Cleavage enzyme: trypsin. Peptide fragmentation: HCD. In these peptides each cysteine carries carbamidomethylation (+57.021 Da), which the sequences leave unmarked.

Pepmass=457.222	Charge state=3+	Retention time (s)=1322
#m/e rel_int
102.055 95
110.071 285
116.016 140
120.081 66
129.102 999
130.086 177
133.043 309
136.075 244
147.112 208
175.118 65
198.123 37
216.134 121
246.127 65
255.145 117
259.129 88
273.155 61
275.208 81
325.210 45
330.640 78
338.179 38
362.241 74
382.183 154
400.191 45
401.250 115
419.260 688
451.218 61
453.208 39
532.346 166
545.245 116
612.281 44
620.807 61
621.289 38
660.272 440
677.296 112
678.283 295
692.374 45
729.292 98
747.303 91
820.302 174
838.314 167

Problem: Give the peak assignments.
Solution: 129.10 y1-H2O, 419.26 y4, 660.27 b5-H2O, 133.04 immonium C(cam), 678.28 b5, 136.08 immonium Y, 147.11 y1, 130.09 y1-NH3, 820.30 b6-H2O, 838.31 b6, 532.35 y5, 382.18 b3-H2O, 216.13 internal SK, 255.15 internal GSK-H2O, 545.25 b4-H2O, 401.25 y4-H2O, 102.06 a1, 275.21 y2, 330.64 b5-H2O^2, 362.24 y3, 451.22 p-H2O^3, 620.81 y10^2, 273.16 internal GSK, 692.37 y6, 400.19 b3, 612.28 b10^2, 338.18 y6-NH3^2, 198.12 internal SK-H2O

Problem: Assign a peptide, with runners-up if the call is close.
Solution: ENRYDCLGSKK (99%)

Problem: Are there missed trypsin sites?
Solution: Missed cleavages: 2; C-terminal to R3 and K10.

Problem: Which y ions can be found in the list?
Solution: y1, y2, y3, y4, y5, y6 and y10.

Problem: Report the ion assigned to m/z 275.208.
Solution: That peak, m/z 275.208, is y2: the last 2 residues (KK), charge 1+.

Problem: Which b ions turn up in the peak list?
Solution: b3, b5, b6 and b10.